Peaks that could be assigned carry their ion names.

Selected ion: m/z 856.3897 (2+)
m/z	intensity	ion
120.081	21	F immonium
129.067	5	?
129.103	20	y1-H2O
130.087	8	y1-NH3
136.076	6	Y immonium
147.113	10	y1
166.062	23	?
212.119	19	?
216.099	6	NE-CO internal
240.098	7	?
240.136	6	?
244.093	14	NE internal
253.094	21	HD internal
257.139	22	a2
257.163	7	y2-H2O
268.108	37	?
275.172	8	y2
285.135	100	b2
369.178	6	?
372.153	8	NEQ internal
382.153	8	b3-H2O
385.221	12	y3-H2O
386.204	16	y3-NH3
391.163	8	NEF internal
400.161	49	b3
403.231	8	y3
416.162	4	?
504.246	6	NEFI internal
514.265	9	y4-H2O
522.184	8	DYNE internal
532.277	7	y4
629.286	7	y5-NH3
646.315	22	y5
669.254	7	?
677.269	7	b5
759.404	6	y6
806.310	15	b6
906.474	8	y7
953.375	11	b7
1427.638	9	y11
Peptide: FHDYNEFINEQQK 0.99
Modified residues: none
Intensity explained: 80%
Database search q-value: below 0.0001
Protein match: RNA polymerase-associated protein RapA (rapA, B4F2H6)
Position in protein: 335-347
Residues the ladder does not order: F1-H2, Y4-N5

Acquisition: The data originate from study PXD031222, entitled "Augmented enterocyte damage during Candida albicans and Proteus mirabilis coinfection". Organisms in this study: Candida albicans and Proteus mirabilis HI4320. Conditions of this sample: strain: HI4320; medium: KBM cell culture medium; treatment: none (unconditioned medium); time: 5 h. The proteins had been digested by trypsin. What were the spectra measured on? Q Exactive HF.